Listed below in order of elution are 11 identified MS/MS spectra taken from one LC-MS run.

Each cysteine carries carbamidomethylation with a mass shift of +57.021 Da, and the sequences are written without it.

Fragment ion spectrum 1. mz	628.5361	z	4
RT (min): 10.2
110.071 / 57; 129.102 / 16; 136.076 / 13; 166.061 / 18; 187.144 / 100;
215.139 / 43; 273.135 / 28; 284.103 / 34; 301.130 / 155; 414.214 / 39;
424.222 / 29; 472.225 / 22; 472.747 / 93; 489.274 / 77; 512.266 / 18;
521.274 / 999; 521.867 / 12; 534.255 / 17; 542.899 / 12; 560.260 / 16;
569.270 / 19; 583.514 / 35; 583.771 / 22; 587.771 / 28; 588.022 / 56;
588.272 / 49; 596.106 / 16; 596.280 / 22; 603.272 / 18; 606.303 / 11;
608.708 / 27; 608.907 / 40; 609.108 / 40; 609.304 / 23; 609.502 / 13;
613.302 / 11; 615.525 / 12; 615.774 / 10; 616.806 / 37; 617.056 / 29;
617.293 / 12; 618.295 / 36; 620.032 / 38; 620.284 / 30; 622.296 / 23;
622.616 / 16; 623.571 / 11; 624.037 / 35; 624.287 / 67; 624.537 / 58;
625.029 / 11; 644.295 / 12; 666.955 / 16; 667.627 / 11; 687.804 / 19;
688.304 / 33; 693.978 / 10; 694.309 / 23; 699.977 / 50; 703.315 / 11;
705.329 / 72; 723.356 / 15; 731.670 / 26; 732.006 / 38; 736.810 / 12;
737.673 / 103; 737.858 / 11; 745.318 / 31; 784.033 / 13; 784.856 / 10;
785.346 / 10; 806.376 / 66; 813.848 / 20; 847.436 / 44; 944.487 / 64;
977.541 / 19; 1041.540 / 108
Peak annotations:
m/z 618.295: y6
m/z 705.329: y7 +S
m/z 806.376: y8 +T
m/z 472.225: y9(2+) +H
m/z 687.804: y14(2+)
m/z 745.318: y15(2+) +D
m/z 813.848: y16(2+) +H
m/z 542.899: y16(3+)
m/z 666.955: y19(3+) +DKE
m/z 699.977: y20(3+) +V
m/z 737.673: y21(3+) +L
m/z 587.771: y22(4+) +H
m/z 301.130: b2 +YH
m/z 414.214: b3 +L
m/z 569.270: b9(2+)
m/z 784.856: b14(2+)
m/z 688.304: y7-NH3
m/z 736.810: y15-NH3(2+)
m/z 560.260: b9-H2O(2+)
m/z 273.135: a2
m/z 624.037: p-H2O(4+)
m/z 110.071: H immonium
m/z 136.076: Y immonium
m/z 588.022: y22(4+) isotope
m/z 588.272: y22(4+) 2nd isotope
m/z 624.287: p-H2O(4+) isotope
m/z 624.537: p-H2O(4+) 2nd isotope
Best match: YHLVDKEHDSAEGSHTSGQSNGR, probability 0.99
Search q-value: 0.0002

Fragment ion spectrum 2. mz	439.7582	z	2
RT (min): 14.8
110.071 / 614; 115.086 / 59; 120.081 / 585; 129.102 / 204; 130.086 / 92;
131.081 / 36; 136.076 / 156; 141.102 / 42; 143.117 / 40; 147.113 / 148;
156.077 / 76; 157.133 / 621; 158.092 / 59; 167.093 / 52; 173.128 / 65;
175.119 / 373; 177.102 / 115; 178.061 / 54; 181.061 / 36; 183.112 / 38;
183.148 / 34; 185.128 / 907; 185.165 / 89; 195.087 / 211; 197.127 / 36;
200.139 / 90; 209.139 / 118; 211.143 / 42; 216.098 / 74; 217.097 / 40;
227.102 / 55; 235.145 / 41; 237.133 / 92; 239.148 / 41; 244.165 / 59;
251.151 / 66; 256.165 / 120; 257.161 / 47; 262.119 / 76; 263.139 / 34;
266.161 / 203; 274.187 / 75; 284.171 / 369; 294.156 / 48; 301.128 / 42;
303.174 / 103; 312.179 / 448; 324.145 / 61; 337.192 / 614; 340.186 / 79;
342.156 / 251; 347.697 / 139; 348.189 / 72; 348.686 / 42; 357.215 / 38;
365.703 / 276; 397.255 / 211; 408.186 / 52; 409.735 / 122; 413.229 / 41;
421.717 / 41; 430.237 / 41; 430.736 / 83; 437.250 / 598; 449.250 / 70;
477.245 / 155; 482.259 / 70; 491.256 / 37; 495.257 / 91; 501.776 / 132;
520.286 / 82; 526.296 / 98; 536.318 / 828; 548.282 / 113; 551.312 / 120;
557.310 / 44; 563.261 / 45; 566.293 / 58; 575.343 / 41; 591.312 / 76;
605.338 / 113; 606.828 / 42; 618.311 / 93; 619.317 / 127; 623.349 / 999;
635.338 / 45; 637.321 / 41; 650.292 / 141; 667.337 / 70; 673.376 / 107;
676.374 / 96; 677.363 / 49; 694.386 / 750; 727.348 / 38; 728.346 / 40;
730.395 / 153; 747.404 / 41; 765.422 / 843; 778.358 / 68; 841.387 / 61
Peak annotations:
m/z 147.113: y1 +K
m/z 284.171: y2 +H
m/z 397.255: y3 +L
m/z 526.296: y4 +E
m/z 623.349: y5 +P
m/z 312.179: y5(2+)
m/z 694.386: y6 +A
m/z 347.697: y6(2+)
m/z 765.422: y7 +A
m/z 185.128: b2 +IA
m/z 256.165: b3 +A
m/z 482.259: b5 +PE
m/z 129.102: y1-H2O
m/z 130.086: y1-NH3
m/z 266.161: y2-H2O
m/z 605.338: y5-H2O
m/z 303.174: y5-H2O(2+)
m/z 676.374: y6-H2O
m/z 677.363: y6-NH3
m/z 157.133: a2
m/z 227.102: int(PE)
m/z 251.151: int(LH)
m/z 340.186: int(PEL)
m/z 477.245: int(PELH)
m/z 110.071: H immonium
Best match: IAAPELHK, probability 0.99
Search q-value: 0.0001

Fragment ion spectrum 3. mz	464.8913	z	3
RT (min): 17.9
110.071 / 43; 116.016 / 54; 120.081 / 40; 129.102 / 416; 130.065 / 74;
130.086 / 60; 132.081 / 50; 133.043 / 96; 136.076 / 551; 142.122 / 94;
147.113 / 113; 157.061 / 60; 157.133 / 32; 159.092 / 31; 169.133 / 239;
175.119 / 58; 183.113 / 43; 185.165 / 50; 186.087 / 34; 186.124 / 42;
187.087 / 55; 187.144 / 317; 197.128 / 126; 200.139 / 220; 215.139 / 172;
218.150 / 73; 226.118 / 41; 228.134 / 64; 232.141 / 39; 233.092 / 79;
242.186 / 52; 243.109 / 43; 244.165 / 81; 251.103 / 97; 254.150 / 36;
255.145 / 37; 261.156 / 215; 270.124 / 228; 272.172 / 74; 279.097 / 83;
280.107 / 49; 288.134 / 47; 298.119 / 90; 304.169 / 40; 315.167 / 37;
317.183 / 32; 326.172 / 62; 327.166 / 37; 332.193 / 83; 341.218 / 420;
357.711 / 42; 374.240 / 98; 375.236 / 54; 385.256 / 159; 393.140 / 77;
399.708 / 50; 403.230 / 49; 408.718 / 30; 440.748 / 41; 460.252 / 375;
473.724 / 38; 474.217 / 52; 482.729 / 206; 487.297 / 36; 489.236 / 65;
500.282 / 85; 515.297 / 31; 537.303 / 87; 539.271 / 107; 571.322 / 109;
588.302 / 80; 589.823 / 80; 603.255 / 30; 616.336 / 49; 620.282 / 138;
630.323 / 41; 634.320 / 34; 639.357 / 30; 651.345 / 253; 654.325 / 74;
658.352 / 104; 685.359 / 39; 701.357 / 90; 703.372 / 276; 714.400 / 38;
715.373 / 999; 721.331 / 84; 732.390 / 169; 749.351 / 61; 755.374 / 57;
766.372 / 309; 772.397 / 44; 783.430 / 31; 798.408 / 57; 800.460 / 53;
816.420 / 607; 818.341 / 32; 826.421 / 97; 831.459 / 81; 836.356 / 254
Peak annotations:
m/z 147.113: y1 +K
m/z 218.150: y2 +A
m/z 332.193: y3 +N
m/z 403.230: y4 +A
m/z 460.252: y5 +G
m/z 620.282: y6 +C
m/z 721.331: y7 +T
m/z 836.356: y8 +D
m/z 482.729: y9(2+) +K
m/z 539.271: y10(2+) +L
m/z 129.102: y1-H2O
m/z 130.086: y1-NH3
m/z 200.139: y2-H2O
m/z 315.167: y3-NH3
m/z 603.255: y6-NH3
m/z 818.341: y8-H2O
m/z 473.724: y9-H2O(2+)
m/z 474.217: y9-NH3(2+)
m/z 298.119: b2-H2O
m/z 654.325: b5-H2O
m/z 755.374: b6-H2O
m/z 288.134: a2
m/z 133.043: C(cam) immonium
m/z 159.092: W immonium
Best match: EWLKDTCGANAK, probability 0.99
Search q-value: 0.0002

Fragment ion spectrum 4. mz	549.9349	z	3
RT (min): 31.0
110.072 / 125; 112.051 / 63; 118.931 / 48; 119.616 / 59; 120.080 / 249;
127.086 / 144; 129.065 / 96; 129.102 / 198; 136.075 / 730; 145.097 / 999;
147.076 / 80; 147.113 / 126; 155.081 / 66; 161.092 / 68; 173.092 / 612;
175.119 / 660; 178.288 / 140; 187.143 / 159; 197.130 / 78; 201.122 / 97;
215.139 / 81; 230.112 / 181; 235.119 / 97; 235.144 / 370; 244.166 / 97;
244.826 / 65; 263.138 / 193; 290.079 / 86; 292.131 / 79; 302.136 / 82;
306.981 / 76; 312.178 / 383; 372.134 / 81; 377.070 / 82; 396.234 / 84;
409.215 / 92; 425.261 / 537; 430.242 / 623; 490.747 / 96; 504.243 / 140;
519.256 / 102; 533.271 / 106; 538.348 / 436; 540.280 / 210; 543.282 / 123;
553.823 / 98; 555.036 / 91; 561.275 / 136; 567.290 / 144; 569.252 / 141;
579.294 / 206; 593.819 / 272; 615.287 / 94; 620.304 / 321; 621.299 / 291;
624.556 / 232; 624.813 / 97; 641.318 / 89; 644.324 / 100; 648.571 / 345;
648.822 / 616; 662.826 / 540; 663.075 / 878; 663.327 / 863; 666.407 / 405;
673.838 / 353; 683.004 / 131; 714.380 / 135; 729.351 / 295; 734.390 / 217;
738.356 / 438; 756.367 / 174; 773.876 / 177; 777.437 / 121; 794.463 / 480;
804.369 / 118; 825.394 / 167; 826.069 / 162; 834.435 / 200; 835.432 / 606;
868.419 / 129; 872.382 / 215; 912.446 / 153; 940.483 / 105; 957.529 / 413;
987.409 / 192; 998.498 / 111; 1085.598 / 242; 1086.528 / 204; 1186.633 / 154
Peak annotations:
m/z 175.119: y1 +R
m/z 312.178: y2 +H
m/z 425.261: y3 +L
m/z 538.348: y4 +I
m/z 666.407: y5 +Q
m/z 794.463: y6 +Q
m/z 957.529: y7 +Y
m/z 1085.598: y8 +Q
m/z 1186.633: y9 +T
m/z 593.819: y9(2+)
m/z 673.838: y10(2+) +C
m/z 738.356: y11(2+) +E
m/z 773.876: y12(2+) +A
m/z 173.092: b2 +TA
m/z 302.136: b3 +E
m/z 777.437: y6-NH3
m/z 729.351: y11-H2O(2+)
m/z 155.081: b2-H2O
m/z 145.097: a2
m/z 533.271: int(YQQI)
m/z 110.072: H immonium
m/z 136.075: Y immonium
Best match: TAECTQYQQILHR, probability 0.99
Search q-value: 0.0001

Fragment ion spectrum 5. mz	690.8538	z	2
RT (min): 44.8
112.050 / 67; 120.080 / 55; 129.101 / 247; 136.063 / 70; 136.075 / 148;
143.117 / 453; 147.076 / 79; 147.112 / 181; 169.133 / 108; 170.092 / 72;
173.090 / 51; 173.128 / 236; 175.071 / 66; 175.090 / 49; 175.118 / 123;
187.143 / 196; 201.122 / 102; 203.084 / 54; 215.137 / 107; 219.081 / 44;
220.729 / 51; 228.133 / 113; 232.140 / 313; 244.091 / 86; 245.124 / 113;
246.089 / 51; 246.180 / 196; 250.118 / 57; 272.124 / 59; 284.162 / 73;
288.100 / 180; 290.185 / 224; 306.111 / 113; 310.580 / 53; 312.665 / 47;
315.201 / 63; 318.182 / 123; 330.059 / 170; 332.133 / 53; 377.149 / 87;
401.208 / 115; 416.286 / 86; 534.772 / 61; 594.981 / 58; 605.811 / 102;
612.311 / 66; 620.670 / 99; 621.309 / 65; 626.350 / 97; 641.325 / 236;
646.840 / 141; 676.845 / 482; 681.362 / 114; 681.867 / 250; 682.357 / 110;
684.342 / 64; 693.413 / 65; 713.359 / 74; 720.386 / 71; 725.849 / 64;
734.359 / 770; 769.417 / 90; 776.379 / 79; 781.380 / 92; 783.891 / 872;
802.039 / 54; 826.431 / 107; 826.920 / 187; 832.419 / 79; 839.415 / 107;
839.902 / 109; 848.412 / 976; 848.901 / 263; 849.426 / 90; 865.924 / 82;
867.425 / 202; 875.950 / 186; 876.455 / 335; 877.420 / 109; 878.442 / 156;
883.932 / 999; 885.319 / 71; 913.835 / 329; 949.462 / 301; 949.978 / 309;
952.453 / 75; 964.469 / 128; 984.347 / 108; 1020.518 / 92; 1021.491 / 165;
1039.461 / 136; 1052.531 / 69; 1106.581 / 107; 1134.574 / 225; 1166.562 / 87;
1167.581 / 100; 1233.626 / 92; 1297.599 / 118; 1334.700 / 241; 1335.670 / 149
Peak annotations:
m/z 147.112: y1 +K
m/z 246.180: y2 +V
m/z 781.380: y7
m/z 1166.562: y11
m/z 215.137: b2 +LT
m/z 401.208: b4 +AD
m/z 876.455: b8
m/z 1020.518: b10 +SG
m/z 129.101: y1-H2O
m/z 187.143: a2
m/z 120.080: F immonium
Best match: LTADAKFESGDVK, probability 0.90
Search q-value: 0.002

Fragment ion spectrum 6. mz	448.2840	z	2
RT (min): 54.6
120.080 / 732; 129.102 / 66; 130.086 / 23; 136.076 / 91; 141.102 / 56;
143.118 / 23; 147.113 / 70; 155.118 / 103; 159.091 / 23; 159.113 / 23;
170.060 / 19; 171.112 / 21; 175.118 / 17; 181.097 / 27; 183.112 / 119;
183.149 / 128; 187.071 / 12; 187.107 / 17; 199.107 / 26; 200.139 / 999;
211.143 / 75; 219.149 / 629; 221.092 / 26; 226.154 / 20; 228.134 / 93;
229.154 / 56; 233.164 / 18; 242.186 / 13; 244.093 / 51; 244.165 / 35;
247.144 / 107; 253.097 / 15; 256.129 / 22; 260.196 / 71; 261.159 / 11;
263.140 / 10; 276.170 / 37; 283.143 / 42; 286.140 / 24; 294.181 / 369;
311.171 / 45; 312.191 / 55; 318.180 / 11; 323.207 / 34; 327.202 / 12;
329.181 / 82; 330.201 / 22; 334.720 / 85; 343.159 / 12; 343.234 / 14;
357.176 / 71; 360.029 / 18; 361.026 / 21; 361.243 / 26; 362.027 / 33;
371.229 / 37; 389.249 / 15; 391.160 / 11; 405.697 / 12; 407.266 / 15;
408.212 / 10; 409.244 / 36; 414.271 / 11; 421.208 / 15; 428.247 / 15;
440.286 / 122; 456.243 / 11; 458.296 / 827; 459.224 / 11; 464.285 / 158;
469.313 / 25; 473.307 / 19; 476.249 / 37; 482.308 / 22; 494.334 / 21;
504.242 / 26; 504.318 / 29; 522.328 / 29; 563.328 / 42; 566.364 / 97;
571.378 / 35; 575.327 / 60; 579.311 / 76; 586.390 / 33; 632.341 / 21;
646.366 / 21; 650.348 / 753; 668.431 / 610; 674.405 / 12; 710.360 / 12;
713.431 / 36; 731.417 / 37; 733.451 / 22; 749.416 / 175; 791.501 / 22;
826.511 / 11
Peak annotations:
m/z 147.113: y1 +K
m/z 260.196: y2 +L
m/z 361.243: y3 +T
m/z 458.296: y4 +P
m/z 571.378: y5 +I
m/z 668.431: y6 +P
m/z 334.720: y6(2+)
m/z 228.134: b2 +NI
m/z 129.102: y1-H2O
m/z 130.086: y1-NH3
m/z 242.186: y2-H2O
m/z 343.234: y3-H2O
m/z 440.286: y4-H2O
m/z 200.139: a2
m/z 294.181: int(IPT-H2O)
m/z 312.191: int(IPT)
m/z 409.244: int(PIPT)
m/z 522.328: int(PIPTL)
Best match: NIPIPTLK, probability 0.99
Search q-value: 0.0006

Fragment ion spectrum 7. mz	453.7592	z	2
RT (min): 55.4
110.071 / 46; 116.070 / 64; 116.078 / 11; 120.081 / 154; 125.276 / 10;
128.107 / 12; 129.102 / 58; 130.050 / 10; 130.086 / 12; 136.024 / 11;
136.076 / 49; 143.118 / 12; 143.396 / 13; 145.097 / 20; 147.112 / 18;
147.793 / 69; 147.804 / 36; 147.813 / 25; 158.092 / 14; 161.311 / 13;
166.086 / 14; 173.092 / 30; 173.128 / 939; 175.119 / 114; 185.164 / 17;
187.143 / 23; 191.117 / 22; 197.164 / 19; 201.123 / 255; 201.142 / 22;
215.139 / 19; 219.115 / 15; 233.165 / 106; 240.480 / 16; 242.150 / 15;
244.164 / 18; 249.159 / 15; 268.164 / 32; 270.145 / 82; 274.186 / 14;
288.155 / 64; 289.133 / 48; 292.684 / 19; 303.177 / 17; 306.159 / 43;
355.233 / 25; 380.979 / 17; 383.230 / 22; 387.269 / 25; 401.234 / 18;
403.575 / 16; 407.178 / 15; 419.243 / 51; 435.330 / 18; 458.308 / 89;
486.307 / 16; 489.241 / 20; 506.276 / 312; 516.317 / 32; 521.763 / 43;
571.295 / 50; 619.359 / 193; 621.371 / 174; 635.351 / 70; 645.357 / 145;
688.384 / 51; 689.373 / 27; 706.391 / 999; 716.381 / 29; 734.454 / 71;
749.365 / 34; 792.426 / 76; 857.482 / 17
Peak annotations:
m/z 175.119: y1 +R
m/z 306.159: y2 +M
m/z 419.243: y3 +I
m/z 506.276: y4 +S
m/z 619.359: y5 +L
m/z 706.391: y6 +S
m/z 201.123: b2 +SL
m/z 288.155: b3 +S
m/z 158.092: y1-NH3
m/z 289.133: y2-NH3
m/z 401.234: y3-H2O
m/z 688.384: y6-H2O
m/z 270.145: b3-H2O
m/z 383.230: b4-H2O
m/z 173.128: a2
Best match: SLSLSIMR, probability 0.98

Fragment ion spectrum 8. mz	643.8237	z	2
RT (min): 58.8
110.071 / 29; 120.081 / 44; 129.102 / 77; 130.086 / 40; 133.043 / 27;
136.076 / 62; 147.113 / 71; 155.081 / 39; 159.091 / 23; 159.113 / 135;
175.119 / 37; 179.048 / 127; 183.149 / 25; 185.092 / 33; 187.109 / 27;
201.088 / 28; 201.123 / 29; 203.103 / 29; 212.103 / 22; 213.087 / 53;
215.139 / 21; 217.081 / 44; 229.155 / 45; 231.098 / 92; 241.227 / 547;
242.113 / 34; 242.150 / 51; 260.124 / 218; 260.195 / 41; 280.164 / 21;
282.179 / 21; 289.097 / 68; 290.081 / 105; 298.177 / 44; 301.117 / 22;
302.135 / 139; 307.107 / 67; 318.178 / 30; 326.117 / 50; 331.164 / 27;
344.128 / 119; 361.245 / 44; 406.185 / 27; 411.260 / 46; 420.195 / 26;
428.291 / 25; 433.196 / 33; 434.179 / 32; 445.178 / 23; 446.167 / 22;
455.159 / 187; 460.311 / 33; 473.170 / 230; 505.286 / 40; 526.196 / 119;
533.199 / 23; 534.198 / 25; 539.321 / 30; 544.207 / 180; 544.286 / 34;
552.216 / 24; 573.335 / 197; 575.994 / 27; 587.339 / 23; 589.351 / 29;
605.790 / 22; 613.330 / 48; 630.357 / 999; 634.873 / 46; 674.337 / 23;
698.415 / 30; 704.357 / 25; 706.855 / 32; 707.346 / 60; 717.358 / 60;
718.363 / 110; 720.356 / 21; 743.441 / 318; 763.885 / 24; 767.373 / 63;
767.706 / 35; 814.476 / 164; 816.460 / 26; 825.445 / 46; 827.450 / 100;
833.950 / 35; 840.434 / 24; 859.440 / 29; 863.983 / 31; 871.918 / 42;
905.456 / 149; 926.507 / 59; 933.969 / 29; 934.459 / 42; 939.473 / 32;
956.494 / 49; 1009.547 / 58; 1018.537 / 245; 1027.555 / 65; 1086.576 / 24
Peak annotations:
m/z 175.119: y1 +R
m/z 573.335: y5
m/z 630.357: y6 +G
m/z 743.441: y7 +I
m/z 814.476: y8 +A
m/z 344.128: b3 +(-17.03)-QMT
m/z 473.170: b4 +E
m/z 544.207: b5 +A
m/z 613.330: y6-NH3
m/z 326.117: b3-H2O
m/z 455.159: b4-H2O
m/z 526.196: b5-H2O
m/z 445.178: a4
m/z 242.113: int(GPS)
m/z 242.150: int(AIG)
m/z 302.135: int(TEA)
Best match: (-17.03)-QMTEAIGPSTIR, probability 0.99
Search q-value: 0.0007

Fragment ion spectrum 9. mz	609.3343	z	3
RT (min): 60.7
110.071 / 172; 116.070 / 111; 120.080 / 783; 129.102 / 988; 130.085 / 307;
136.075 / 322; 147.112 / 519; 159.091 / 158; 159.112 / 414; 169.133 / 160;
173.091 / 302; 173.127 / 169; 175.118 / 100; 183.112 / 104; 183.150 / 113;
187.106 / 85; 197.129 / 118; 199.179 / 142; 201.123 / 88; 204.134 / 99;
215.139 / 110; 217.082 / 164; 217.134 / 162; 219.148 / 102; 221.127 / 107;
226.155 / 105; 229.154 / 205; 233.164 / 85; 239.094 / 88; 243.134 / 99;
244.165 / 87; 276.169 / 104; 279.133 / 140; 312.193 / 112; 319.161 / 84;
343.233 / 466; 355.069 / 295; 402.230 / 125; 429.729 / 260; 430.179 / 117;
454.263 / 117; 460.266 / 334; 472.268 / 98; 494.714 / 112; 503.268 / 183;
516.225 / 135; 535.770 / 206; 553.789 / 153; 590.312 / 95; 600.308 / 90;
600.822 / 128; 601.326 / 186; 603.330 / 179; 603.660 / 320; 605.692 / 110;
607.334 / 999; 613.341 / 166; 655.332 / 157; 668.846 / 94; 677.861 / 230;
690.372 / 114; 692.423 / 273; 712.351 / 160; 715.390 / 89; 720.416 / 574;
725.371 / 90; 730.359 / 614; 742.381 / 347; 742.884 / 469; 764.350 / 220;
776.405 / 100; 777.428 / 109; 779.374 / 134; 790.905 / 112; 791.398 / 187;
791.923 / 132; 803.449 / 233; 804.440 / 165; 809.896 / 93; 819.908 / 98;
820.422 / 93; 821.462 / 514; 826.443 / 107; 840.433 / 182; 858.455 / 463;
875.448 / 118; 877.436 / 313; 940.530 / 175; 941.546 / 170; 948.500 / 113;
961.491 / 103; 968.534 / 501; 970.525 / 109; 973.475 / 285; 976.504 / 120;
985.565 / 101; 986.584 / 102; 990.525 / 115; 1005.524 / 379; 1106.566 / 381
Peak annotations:
m/z 147.112: y1 +K
m/z 343.233: y3 +PV
m/z 472.268: y4 +E
m/z 601.326: y5 +E
m/z 730.359: y6 +E
m/z 858.455: y7 +K
m/z 429.729: y7(2+)
m/z 1005.524: y8 +F
m/z 503.268: y8(2+)
m/z 1106.566: y9 +T
m/z 553.789: y9(2+)
m/z 460.266: b4
m/z 607.334: b5 +F
m/z 720.416: b6 +I
m/z 821.462: b7 +T
m/z 968.534: b8 +F
m/z 613.341: b10(2+) +KE
m/z 677.861: b11(2+) +E
m/z 742.381: b12(2+) +E
m/z 790.905: b13(2+) +P
m/z 840.433: b14(2+) +V
m/z 129.102: y1-H2O
m/z 130.085: y1-NH3
m/z 229.154: y2-NH3
m/z 454.263: y4-H2O
m/z 712.351: y6-H2O
m/z 826.443: y14-H2O(2+)
m/z 590.312: b5-NH3
m/z 803.449: b7-H2O
m/z 804.440: b7-NH3
m/z 402.230: b7-H2O(2+)
m/z 668.846: b11-H2O(2+)
m/z 692.423: a6
m/z 603.330: p-H2O(3+)
m/z 603.660: p-NH3(3+)
m/z 169.133: int(PV-CO)
m/z 197.129: int(PV)
m/z 215.139: int(IT)
m/z 276.169: int(FK)
m/z 516.225: int(KEEE)
m/z 120.080: F immonium
m/z 742.884: b12(2+) isotope
Best match: RGFVFITFKEEEPVK, probability 0.99
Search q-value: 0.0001

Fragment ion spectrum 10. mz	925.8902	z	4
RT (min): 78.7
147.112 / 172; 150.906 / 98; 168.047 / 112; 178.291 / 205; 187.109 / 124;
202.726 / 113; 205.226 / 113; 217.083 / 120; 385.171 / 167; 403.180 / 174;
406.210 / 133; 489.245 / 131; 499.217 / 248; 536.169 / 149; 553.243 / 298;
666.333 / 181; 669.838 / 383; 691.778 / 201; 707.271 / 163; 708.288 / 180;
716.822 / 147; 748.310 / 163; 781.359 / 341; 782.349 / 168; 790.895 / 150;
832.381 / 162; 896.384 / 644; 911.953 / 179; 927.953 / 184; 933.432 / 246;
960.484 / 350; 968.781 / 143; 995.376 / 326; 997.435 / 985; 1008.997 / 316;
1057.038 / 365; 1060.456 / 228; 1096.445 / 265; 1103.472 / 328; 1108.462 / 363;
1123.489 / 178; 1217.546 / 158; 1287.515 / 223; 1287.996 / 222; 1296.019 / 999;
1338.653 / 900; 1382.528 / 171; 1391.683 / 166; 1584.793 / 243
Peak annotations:
m/z 147.112: y1 +K
m/z 406.210: y3 +CV
m/z 553.243: y4 +M(+15.99)
m/z 666.333: y5 +I
m/z 781.359: y6 +D
m/z 896.384: y7 +D
m/z 997.435: y8 +T
m/z 499.217: y8(2+)
m/z 1103.472: y18(2+)
m/z 707.271: b6
m/z 995.376: b9 +SSN
m/z 1108.462: b10 +I
m/z 1382.528: b12 +CN
m/z 691.778: b12(2+)
m/z 748.310: b13(2+) +I
m/z 1123.489: b19(2+)
m/z 1296.019: b22(2+) +DDD
m/z 489.245: y4-CH4SO
m/z 832.381: y7-CH4SO
m/z 933.432: y8-CH4SO
m/z 1287.515: b22-NH3(2+)
m/z 217.083: int(TD)
Best match: DDQNPHSSNICNISCDKFLDDDLTDDIM(+15.99)CVK, probability 0.90
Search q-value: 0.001

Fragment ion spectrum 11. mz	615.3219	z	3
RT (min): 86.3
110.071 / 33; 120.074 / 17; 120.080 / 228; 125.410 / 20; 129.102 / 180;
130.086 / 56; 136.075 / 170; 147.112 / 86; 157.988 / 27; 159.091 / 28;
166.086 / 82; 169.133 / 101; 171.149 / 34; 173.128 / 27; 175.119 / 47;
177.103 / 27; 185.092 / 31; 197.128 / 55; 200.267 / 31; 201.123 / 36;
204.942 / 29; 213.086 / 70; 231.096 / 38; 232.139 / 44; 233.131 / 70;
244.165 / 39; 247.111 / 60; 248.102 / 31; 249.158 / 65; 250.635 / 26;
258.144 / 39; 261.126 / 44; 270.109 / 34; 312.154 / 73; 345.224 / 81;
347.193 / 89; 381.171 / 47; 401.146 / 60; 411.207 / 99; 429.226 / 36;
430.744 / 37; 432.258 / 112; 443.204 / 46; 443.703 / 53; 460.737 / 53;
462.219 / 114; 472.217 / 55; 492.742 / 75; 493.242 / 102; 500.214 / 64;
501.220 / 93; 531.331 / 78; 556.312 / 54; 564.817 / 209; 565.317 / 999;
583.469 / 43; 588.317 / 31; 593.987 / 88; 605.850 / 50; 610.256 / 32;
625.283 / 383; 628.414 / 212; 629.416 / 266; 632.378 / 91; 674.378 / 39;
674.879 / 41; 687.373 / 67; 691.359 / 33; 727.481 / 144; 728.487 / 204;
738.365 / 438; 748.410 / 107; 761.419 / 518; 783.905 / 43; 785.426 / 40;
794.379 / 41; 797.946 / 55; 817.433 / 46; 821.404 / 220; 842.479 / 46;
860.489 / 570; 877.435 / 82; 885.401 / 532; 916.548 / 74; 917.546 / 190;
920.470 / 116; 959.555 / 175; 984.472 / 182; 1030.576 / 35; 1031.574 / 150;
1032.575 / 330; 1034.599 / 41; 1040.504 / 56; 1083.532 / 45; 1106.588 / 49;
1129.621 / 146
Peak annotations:
m/z 147.112: y1 +K
m/z 347.193: y3 +AE
m/z 462.219: y4 +D
m/z 625.283: y5 +Y
m/z 738.365: y6 +I
m/z 885.401: y7 +M(+15.99)
m/z 443.204: y7(2+)
m/z 984.472: y8 +V
m/z 492.742: y8(2+)
m/z 1083.532: y9 +V
m/z 432.258: b4
m/z 531.331: b5 +V
m/z 632.378: b6 +T
m/z 761.419: b7 +E
m/z 860.489: b8 +V
m/z 430.744: b8(2+)
m/z 959.555: b9 +V
m/z 1106.588: b10 +M(+15.99)
m/z 129.102: y1-H2O
m/z 130.086: y1-NH3
m/z 258.144: y2-H2O
m/z 821.404: y7-CH4SO
m/z 411.207: y7-CH4SO(2+)
m/z 920.470: y8-CH4SO
m/z 460.737: y8-CH4SO(2+)
m/z 842.479: b8-H2O
m/z 593.987: p-CH4SO(3+)
m/z 120.080: F immonium
m/z 136.075: Y immonium
Best match: KFGVVTEVVM(+15.99)IYDAEK, probability 0.99
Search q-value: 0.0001
Looks chimeric with: VPDGMVGLIIGR (2+, m/z 613.85): y1 175.119, b2 197.128, y2 232.139, b3 312.154, y3 345.224, b5 500.214, y6 628.414, y7 727.481, y10 1030.576

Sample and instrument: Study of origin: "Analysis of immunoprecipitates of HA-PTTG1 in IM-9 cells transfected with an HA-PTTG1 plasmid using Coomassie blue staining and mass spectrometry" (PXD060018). Sample: Homo sapiens. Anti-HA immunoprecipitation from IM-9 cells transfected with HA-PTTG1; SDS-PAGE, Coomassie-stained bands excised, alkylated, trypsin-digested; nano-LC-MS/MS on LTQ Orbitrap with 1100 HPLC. Sample details: strain: IM-9; material: cells; genotype: overexpression of HA-PTTG1; treatment: anti-HA immunoprecipitation (bait HA-PTTG1); extract: anti-HA agarose immunoprecipitate, SDS-PAGE gel bands. The proteins had been digested by trypsin. Measured on LTQ Orbitrap (HCD).